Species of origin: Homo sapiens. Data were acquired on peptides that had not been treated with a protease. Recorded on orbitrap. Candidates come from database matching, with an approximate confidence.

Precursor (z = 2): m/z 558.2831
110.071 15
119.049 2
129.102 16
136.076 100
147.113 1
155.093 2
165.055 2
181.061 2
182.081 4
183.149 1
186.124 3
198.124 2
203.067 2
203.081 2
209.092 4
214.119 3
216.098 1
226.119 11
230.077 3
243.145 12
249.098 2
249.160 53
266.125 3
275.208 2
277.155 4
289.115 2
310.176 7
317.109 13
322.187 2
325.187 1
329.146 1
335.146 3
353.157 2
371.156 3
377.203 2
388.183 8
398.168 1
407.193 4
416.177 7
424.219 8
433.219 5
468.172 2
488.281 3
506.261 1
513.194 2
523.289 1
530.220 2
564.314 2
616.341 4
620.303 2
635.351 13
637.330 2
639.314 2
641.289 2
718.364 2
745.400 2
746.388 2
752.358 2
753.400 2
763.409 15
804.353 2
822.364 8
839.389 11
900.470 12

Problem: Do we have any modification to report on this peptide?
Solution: No reportable modification.

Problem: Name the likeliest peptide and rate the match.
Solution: SQHQAIERF 0.99

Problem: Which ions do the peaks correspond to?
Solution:
110.071: imm H
216.098: b2
322.187: y2
335.146: b3-H2O
353.157: b3
433.219: y3-H2O
564.314: y4
635.351: y5
745.400: y6-H2O
746.388: y6-NH3
763.409: y6
900.470: y7
Apparently also in the isolation window: YISDNVNKY [z=2] - y1 182.081, b2 277.155, y2 310.176, y3 424.219, y4 523.289, y5 637.330, y6 752.358, y7 839.389